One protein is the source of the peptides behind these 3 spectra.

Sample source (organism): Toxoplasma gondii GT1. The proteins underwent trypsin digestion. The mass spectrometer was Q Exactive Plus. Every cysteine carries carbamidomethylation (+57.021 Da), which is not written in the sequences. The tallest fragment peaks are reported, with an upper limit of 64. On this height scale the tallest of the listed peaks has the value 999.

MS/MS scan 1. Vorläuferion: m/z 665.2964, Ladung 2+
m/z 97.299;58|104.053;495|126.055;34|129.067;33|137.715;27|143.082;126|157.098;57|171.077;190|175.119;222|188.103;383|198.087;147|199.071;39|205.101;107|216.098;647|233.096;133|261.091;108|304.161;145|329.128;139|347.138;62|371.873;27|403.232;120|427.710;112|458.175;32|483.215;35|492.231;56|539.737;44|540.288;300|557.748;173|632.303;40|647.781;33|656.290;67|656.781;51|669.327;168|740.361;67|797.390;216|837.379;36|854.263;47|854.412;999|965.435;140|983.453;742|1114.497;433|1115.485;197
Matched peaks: immonium M = 104.053; GA internal = 129.067; y1 = 175.119; a2 = 188.103; b2-H2O = 198.087; b2-NH3 = 199.071; TM-CO internal = 205.101; b2 = 216.098; TM internal = 233.096; ME internal = 261.091; y2 = 304.161; b3-H2O = 329.128; b3 = 347.138; y3 = 403.232; y8++ = 427.710; b4-H2O = 458.175; y9++ = 492.231; y4 = 540.288; y10++ = 557.748; precursor-H2O++ = 656.290; precursor-NH3++ = 656.781; y5 = 669.327; y6 = 740.361; y7 = 797.390; y8-NH3 = 837.379; y8 = 854.412; y9-H2O = 965.435; y9 = 983.453; y10 = 1114.497
Call: NTMEGGAEHVER
Match probability: 0.99

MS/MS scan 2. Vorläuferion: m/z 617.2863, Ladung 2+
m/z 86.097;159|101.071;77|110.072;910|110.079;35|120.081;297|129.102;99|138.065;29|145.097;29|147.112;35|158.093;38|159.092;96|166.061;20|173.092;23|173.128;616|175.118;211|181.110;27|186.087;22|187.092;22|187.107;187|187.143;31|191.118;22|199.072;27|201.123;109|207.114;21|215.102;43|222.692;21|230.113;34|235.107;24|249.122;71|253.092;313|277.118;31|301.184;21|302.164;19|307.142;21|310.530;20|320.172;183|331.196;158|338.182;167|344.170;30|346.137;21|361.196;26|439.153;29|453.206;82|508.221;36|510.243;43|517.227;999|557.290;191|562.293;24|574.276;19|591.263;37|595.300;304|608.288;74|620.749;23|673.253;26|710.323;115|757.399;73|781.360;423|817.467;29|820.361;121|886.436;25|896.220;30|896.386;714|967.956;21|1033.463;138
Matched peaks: immonium L/I = 86.097; immonium H = 110.072; immonium F = 120.081; y1-NH3 = 158.093; immonium W = 159.092; a2 = 173.128; y1 = 175.118; b2 = 201.123; SF-CO internal = 207.114; SF internal = 235.107; HD internal = 253.092; b3-H2O = 320.172; b3 = 338.182; y2-NH3 = 344.170; y2 = 361.196; HDAD internal = 439.153; b4 = 453.206; y8-H2O++ = 508.221; y8++ = 517.227; y4 = 595.300; y5 = 710.323; y6 = 781.360; y7 = 896.386
Call: SLHDADSFWR
Match probability: 0.99

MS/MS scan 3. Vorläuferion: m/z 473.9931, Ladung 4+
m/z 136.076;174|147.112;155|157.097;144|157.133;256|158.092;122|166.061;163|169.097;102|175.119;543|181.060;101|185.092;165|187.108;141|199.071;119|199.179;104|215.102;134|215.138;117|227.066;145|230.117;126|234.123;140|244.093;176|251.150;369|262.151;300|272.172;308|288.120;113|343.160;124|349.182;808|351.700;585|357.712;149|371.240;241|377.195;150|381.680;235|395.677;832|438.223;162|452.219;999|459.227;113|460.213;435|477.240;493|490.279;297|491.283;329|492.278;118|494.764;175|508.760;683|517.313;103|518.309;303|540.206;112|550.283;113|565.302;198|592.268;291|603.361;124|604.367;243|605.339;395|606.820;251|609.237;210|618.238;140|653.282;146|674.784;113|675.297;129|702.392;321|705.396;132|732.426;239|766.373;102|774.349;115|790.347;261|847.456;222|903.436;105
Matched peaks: y1-NH3 = 158.092; y1 = 175.119; IT internal = 215.138; y4-H2O++ = 230.117; DQ internal = 244.093; b2 = 251.150; y2 = 262.151; y5-NH3++ = 288.120; y3 = 349.182; b7++ = 395.677; b8++ = 452.219; y4-H2O = 459.227; y4-NH3 = 460.213; y4 = 477.240; b9++ = 508.760; b10++ = 565.302; y5 = 592.268; b11-H2O++ = 606.820; b6 = 653.282; b7 = 790.347; b8 = 903.436
Call: IHDAESHILITADQSSR
Match probability: 0.99

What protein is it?
Acetyl-coenzyme A synthetase (TGGT1_266640, S7UHB7).

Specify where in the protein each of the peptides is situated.
NTMEGGAEHVER (6-17), SLHDADSFWR (89-98), IHDAESHILITADQSSR (232-248).

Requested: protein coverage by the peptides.
The peptides include 39 of the 714 residues of the protein (5%).